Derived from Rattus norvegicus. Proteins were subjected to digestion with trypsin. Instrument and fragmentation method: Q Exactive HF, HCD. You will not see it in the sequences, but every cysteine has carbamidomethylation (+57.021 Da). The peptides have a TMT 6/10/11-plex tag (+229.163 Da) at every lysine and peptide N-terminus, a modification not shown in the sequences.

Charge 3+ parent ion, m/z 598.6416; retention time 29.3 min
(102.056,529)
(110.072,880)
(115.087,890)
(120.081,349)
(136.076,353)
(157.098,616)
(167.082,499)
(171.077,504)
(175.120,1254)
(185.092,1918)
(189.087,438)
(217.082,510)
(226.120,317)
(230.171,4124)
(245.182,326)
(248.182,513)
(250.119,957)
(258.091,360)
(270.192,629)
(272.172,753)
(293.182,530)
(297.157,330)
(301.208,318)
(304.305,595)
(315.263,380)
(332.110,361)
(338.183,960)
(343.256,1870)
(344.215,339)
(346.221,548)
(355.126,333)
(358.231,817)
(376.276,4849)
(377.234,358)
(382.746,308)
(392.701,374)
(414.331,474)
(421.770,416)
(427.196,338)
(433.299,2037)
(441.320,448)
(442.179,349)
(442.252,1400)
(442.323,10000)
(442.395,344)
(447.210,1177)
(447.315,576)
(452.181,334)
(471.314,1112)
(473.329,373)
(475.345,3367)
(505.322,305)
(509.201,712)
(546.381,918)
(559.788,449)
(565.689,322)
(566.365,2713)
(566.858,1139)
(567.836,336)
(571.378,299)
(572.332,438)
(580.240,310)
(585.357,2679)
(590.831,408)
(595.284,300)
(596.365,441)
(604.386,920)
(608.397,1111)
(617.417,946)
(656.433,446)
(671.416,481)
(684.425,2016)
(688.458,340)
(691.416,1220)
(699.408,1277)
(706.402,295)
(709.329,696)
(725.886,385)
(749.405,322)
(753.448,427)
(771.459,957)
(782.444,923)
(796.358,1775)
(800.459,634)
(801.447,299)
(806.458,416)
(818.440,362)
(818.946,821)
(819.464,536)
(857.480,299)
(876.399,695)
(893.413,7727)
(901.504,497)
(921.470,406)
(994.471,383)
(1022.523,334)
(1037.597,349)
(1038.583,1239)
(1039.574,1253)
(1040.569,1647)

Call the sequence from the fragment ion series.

For the precursor at m/z 598.6416 in charge state 3+, the neutral mass is 1792.903 Da.

With water plus a proton (19.018) as the starting point, the y ladder from the C-terminus reads:
y1 175.120: +156.102 = R
y2 338.183: +163.063 = Y
y4 595.284: +257.101 = possibly A + W, or C(+57.02) + P, or E + Q
y5 709.329: +114.045 = N
y6 796.358: +87.029 = S
y7 893.413: +97.055 = P
y8 994.471: +101.058 = T
Taking the last y ion from MH+ leaves 799.44 = a gap, left open

b series, read from the N-terminus, starting from a proton (1.007):
b1 343.256: +342.249 = L/I with the terminal +229.16
b2 442.323: +99.067 = V
b4 699.408: +257.085 = possibly C(+57.02) + P, or E + Q
b5 800.459: +101.051 = T
b6 901.504: +101.045 = T

Partial sequence: LV<257.085>TTPSN<257.101>YR. L stands for leucine or isoleucine, which have the same mass.

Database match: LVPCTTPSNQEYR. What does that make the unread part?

PC[Carbamidomethyl] weighs 257.083, for the gap of 257.085.
QE weighs 257.101, for the gap of 257.101.
The peptide's calculated mass is 1792.898 Da.

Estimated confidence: near certain, 99%
Annotated peaks: E immonium 102.056, Y immonium 136.076, y_1 175.120, tag ion 230.171, a_1 315.263, y_2 338.183, b_1 343.256, a_2 414.331, internal-PSNQ 427.196, b_2 442.323, y_7++ 447.210, y_4 595.284, a_4 671.416, b_4 699.408, y_5 709.329, b_5-H2O 782.444, y_6 796.358, b_5 800.459, y_7 893.413, b_6 901.504, y_8 994.471